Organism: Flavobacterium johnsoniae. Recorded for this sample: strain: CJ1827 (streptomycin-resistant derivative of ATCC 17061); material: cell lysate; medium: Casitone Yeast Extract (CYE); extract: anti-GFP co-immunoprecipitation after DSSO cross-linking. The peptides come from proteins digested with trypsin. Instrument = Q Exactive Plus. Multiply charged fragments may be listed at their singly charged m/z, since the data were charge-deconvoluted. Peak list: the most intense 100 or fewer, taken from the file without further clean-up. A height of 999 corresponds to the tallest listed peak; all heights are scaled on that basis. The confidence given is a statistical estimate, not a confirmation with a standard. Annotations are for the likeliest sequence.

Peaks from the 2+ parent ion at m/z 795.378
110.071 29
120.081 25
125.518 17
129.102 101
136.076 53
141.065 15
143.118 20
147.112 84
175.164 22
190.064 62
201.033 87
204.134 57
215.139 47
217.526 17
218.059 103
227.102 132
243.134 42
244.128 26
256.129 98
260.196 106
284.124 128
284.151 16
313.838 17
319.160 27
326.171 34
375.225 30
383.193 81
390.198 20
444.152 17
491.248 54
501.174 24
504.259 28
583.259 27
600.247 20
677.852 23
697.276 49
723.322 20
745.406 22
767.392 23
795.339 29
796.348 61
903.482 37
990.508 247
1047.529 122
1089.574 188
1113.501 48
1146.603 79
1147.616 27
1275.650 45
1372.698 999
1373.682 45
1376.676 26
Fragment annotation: 147.112 = y1, 260.196 = y2, 375.225 = y3, 504.259 = y4, 903.482 = y8, 990.508 = y9, 1089.574 = y10, 1275.650 = y11, 1372.698 = y12, 218.059 = b2, 501.174 = b4, 600.247 = b5, 129.102 = y1-18, 677.852 = y12-18^2, 190.064 = a2, 215.139 = internal-LE-28, 243.134 = internal-LE, 256.129 = internal-PE(cam)-28, 284.124 = internal-PE(cam), 383.193 = internal-PE(cam)V, 444.152 = internal-C(cam)PE(cam)
Rank 1: GC(cam)PE(cam)VSSQALEDLK (leaning, 75%)
Measured neutral mass: 1588.741 Da